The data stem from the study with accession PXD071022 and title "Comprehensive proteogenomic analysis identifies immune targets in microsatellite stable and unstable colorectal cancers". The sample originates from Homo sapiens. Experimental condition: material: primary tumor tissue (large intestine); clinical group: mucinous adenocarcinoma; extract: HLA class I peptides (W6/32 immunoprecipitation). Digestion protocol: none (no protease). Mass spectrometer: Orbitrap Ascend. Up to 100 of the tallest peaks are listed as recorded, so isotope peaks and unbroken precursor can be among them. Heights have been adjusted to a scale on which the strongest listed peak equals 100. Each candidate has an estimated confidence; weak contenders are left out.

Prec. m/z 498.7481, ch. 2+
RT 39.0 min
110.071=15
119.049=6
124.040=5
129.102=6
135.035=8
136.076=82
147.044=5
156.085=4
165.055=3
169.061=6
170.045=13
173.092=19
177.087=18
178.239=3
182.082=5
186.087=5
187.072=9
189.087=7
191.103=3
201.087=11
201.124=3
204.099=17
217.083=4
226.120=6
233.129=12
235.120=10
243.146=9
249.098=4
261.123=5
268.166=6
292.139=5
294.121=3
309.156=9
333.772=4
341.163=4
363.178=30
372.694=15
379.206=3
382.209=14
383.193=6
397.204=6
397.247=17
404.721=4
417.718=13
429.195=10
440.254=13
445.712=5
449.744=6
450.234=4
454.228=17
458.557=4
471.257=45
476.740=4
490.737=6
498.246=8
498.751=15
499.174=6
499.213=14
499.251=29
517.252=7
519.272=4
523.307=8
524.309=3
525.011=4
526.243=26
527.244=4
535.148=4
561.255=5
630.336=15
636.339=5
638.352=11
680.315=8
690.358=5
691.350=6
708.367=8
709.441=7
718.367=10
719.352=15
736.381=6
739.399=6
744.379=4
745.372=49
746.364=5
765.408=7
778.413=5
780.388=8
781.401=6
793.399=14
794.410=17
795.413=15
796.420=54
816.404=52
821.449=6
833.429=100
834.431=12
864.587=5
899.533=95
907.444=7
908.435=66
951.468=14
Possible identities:
* YPQHPGLNA [0.99]
Calculated mass: 995.4825 Da
Share of listed intensity explained: 42%
From protein: Transcription factor SOX-2 (SOX2, P48431)
Protein's organism: Homo sapiens
Observed mass: 995.482 Da
Residues whose order the peaks leave open: Q3-H4, P5-G6
Fragment ions: 833.429 y8, 136.076 Y immonium, 816.404 y8-NH3, 471.257 y5, 363.178 int PQH, 526.243 b4, 454.228 b8 2+, 204.099 y2, 498.751 precursor 2+, 630.336 int PQHPGL, 110.071 H immonium, 719.352 y7-NH3, 382.209 int PGLN, 793.399 b7, 233.129 a2, 834.431 y8 isotope, 187.072 y2-NH3, 680.315 b6, 498.246 a4, 765.408 a7, 517.252 int PQHPG, 907.444 b8, 397.204 b7 2+, 268.166 int PGL, 736.381 y7, 186.087 y2-H2O, 292.139 int HPG, 261.123 b2, 445.712 b8-NH3 2+, 527.244 b4 isotope